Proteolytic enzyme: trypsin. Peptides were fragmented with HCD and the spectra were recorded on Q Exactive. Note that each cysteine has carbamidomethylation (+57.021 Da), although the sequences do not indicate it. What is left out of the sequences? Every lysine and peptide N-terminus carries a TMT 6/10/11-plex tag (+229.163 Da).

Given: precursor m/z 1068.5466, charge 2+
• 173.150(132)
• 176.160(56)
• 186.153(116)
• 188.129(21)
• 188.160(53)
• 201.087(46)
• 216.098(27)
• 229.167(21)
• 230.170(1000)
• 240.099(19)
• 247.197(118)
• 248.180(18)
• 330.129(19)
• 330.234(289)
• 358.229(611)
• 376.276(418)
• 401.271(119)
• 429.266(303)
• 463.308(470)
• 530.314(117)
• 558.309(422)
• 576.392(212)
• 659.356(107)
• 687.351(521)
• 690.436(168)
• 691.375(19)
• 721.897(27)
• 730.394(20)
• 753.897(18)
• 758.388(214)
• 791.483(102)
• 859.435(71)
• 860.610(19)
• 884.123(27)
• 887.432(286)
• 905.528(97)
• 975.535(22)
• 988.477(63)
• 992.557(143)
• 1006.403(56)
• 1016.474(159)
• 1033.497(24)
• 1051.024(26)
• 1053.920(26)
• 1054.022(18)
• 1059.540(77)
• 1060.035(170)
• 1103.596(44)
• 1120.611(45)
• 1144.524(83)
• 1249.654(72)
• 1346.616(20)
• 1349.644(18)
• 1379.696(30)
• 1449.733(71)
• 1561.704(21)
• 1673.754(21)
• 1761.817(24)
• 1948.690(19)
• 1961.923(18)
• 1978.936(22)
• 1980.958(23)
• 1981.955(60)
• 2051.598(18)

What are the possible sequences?
* QAEEAEEQSNTNLSK 0.99

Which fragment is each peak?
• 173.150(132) [?]
• 176.160(56) [?]
• 186.153(116) [?]
• 188.129(21) [?]
• 188.160(53) [?]
• 201.087(46) [AE internal]
• 216.098(27) [QS internal]
• 229.167(21) [?]
• 230.170(1000) [tag ion]
• 240.099(19) [?]
• 247.197(118) [?]
• 248.180(18) [?]
• 330.129(19) [AEE internal]
• 330.234(289) [a1]
• 358.229(611) [b1]
• 376.276(418) [y1]
• 401.271(119) [a2]
• 429.266(303) [b2]
• 463.308(470) [y2]
• 530.314(117) [a3]
• 558.309(422) [b3]
• 576.392(212) [y3]
• 659.356(107) [a4]
• 687.351(521) [b4]
• 690.436(168) [y4]
• 691.375(19) [?]
• 721.897(27) [?]
• 730.394(20) [a5]
• 753.897(18) [?]
• 758.388(214) [b5]
• 791.483(102) [y5]
• 859.435(71) [a6]
• 860.610(19) [?]
• 884.123(27) [?]
• 887.432(286) [b6]
• 905.528(97) [y6]
• 975.535(22) [y7-NH3]
• 988.477(63) [a7]
• 992.557(143) [y7]
• 1006.403(56) [?]
• 1016.474(159) [b7]
• 1033.497(24) [?]
• 1051.024(26) [?]
• 1053.920(26) [?]
• 1054.022(18) [?]
• 1059.540(77) [precursor-H2O++]
• 1060.035(170) [precursor-NH3++]
• 1103.596(44) [y8-NH3]
• 1120.611(45) [y8]
• 1144.524(83) [b8]
• 1249.654(72) [y9]
• 1346.616(20) [?]
• 1349.644(18) [?]
• 1379.696(30) [?]
• 1449.733(71) [y11]
• 1561.704(21) [?]
• 1673.754(21) [?]
• 1761.817(24) [?]
• 1948.690(19) [?]
• 1961.923(18) [?]
• 1978.936(22) [?]
• 1980.958(23) [?]
• 1981.955(60) [?]
• 2051.598(18) [?]

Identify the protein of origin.
Myosin-2 (Myh2, G3UW82), residues 1888 to 1902.